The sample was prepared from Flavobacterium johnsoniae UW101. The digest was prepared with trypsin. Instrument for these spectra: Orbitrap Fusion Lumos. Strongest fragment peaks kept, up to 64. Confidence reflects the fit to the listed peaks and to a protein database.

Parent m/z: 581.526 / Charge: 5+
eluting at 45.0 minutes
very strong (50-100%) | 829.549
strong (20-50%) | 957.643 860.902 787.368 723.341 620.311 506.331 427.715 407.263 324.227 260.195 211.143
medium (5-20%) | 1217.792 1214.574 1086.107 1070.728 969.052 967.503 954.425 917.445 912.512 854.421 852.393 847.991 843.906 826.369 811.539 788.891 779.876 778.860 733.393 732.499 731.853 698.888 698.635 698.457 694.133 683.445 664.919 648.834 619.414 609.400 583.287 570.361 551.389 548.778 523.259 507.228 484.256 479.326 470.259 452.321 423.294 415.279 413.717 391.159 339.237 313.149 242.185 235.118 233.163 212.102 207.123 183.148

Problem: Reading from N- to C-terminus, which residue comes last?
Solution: Lysine, i.e. K.

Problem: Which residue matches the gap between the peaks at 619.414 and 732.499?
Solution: The spacing comes out at 113.085. That corresponds to leucine or isoleucine (L/I), residue mass 113.084.

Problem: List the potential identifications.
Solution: IPNTGHLPHIESFDQFIKPLIVFLK
Assignment confidence: 0.99

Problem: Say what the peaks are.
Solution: 183.15 -> a2 | 207.12 -> internal-PH-CO | 211.14 -> b2 | 212.10 -> internal-PN | 235.12 -> internal-PH | 242.19 -> y2-H2O | 260.20 -> y2 | 313.15 -> internal-PNT | 324.23 -> internal-PLI | 339.24 -> internal-IKP | 391.16 -> internal-FDQ | 407.26 -> y3 | 415.28 -> y7++ | 423.29 -> internal-PLIV | 452.32 -> internal-IKPL | 479.33 -> y8++ | 484.26 -> b9++ | 506.33 -> y4 | 507.23 -> internal-PNTGH | 570.36 -> internal-PLIVF | 609.40 -> y10++ | 619.41 -> y5 | 620.31 -> b6 | 648.83 -> b12++ | 664.92 -> y11-NH3++ | 683.45 -> internal-PLIVFL | 732.50 -> y6 | 733.39 -> b7 | 779.88 -> b14++ | 829.55 -> y7 | 843.91 -> b15++ | 847.99 -> y14++ | 912.51 -> y15++ | 917.45 -> b16++ | 957.64 -> y8 | 967.50 -> b9 | 969.05 -> y16++ | 1070.73 -> y9 | 1086.11 -> y18++ | 1217.79 -> y10

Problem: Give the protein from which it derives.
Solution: Peptidase family S33-like protein (Fjoh_2626, A5FGM2), residues 305 to 329.

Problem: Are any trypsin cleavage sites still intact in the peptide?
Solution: There are none.